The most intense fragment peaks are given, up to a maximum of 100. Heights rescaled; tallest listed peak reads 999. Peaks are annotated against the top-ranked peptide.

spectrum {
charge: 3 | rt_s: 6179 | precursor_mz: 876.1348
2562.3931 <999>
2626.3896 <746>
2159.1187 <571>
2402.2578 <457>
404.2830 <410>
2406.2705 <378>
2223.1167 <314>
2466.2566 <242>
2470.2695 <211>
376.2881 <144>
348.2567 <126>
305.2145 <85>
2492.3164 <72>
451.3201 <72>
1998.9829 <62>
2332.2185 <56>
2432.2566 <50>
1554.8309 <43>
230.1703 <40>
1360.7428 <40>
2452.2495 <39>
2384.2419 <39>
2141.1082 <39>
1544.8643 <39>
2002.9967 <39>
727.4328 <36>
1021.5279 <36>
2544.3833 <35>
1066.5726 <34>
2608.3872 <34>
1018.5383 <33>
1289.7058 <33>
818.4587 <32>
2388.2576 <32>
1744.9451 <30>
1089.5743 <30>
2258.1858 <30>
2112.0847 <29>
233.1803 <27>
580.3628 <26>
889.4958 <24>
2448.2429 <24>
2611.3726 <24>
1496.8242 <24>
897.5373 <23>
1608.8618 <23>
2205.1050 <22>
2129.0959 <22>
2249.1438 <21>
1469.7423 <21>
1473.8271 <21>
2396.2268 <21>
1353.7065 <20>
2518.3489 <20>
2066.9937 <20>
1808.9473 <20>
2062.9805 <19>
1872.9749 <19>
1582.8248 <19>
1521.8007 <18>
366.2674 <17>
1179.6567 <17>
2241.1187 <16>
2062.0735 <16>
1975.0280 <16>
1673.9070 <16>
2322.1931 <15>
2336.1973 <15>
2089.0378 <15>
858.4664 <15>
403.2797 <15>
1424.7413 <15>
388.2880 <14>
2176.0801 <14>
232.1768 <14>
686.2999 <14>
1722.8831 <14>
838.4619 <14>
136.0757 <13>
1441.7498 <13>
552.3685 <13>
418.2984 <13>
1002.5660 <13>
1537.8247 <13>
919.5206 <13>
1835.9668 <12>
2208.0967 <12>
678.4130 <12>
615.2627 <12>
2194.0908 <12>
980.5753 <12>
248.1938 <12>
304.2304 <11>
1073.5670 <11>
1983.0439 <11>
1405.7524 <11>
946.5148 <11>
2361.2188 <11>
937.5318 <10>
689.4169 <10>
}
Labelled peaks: nothing assigned
Possible sequences: unknown
Measured neutral mass: 2625.383 Da

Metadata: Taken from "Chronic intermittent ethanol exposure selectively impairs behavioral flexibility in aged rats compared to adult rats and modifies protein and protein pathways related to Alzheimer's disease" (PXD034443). Sample: Rattus norvegicus. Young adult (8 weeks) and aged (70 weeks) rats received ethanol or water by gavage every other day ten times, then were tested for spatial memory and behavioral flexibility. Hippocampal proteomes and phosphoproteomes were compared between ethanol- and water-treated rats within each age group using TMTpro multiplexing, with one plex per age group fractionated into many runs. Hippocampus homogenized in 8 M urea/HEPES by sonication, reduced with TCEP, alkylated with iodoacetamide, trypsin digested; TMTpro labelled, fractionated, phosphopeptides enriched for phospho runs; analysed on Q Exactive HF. Conditions of this sample: material: hippocampus; time: aged (70 weeks old at start); tmt mix: ethanol gavage and water gavage rats; fraction: 9. The proteins had been digested by trypsin. The instrument in this experiment was Q Exactive HF.